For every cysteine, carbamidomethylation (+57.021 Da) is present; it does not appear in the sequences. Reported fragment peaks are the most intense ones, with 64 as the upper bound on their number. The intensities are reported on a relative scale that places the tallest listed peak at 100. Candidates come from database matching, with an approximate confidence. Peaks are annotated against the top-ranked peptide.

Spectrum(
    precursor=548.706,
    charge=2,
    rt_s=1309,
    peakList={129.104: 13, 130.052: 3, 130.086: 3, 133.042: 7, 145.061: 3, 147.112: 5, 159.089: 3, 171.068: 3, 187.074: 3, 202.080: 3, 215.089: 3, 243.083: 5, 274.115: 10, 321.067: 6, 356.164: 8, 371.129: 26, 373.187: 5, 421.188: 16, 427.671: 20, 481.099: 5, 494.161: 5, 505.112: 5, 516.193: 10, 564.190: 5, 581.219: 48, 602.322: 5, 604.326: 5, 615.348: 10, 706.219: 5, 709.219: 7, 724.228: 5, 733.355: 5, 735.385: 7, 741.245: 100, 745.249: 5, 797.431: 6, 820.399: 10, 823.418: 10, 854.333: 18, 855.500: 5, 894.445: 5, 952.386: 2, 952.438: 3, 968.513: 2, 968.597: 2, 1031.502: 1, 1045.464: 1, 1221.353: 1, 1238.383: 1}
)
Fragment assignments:
y5	741.245
y4	581.219
y5++	371.129
y6++	427.671
y6	854.333
y3	421.188
y1-H2O	129.104
b4	516.193
b3	356.164
C(cam) immonium	133.042
internal CC	321.067
y5-NH3	724.228
y1	147.112
b2	243.083
internal CCC	481.099
y4-NH3	564.190
y1-NH3	130.086
a2	215.089
Peptide matches: {"[-17.0265]-QMICCCNK": "99%"}
Chemical formula: C41H69N13O14S4 | Intensity explained: 68% | Measured neutral mass: 1095.397 Da

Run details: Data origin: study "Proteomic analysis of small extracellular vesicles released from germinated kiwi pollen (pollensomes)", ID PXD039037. Species of origin: Actinidia chinensis. Protein digestion was performed with trypsin. The data come from TripleTOF 6600.